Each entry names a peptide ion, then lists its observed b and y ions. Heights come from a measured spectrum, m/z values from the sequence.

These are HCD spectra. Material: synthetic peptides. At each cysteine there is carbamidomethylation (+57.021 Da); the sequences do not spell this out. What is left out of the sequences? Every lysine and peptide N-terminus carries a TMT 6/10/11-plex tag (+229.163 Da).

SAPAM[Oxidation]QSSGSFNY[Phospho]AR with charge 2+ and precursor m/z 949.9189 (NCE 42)
175.1190	400	y1
246.1561	70	y2
317.2022	999	b1
388.2393	769	b2
485.2921	60	b3
489.1857	60	y3
556.3292	260	b4
603.2286	60	y4
703.3646	50	b5
750.2971	90	y5
837.3291	70	y6
894.3506	140	y7
981.3826	120	y8
1068.4147	120	y9

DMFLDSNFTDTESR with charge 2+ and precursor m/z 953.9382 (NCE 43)
175.1190	360	y1
262.1510	619	y2
345.1971	999	b1
391.1936	60	y3
476.2376	440	b2
492.2412	509	y4
607.2682	40	y5
623.3060	340	b3
736.3901	110	b4
851.4171	210	b5
855.3843	20	y7
938.4491	60	b6
969.4272	10	y8
1052.4921	50	b7
1056.4592	120	y9
1171.4862	20	y10
1284.5702	10	y11

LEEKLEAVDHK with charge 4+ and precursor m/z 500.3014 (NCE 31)
257.1710	480	y2(2+)
314.6844	190	y3(2+)
343.2543	30	b1
364.2186	70	y4(2+)
376.2757	420	y1
399.7372	90	y5(2+)
472.2969	30	b2
479.8023	260	b4(2+)
513.3347	310	y2
536.3444	260	b5(2+)
541.6433	70	b10(3+)
552.6505	20	y10(3+)
600.8657	639	b6(2+)
628.3616	310	y3
636.3842	789	b7(2+)
685.9184	240	b8(2+)
699.4294	10	y8(2+)
727.4300	40	y4
743.4319	999	b9(2+)
798.4671	40	y5
927.5097	10	y6